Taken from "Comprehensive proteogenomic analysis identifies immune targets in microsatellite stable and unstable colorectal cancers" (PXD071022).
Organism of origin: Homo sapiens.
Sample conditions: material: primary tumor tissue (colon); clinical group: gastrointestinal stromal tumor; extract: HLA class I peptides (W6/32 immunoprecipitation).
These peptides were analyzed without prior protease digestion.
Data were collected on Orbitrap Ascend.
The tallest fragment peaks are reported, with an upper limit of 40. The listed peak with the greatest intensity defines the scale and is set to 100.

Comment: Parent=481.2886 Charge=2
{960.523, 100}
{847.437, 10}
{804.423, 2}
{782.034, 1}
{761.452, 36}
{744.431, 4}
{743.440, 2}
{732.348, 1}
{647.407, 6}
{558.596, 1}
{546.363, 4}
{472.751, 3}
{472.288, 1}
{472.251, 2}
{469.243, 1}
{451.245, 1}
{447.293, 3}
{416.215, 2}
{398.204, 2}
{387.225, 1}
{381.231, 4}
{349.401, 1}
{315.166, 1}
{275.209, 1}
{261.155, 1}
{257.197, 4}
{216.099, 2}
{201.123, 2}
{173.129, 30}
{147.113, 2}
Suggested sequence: ISNTKSLAK - very strong
Mass error: +2.3 ppm
Intensity explained: 43%
Bond coverage: 5 of 8
Protein's organism: Homo sapiens
Precursor neutral mass: 960.563 Da
Ion assignments:
147.11 → y1
173.13 → a2
201.12 → b2
216.10 → NT internal
315.17 → b3
381.23 → y7++
398.20 → b4-H2O
416.22 → b4
472.29 → parent-H2O++
546.36 → y5
647.41 → y6
743.44 → y7-H2O
744.43 → b7
761.45 → y7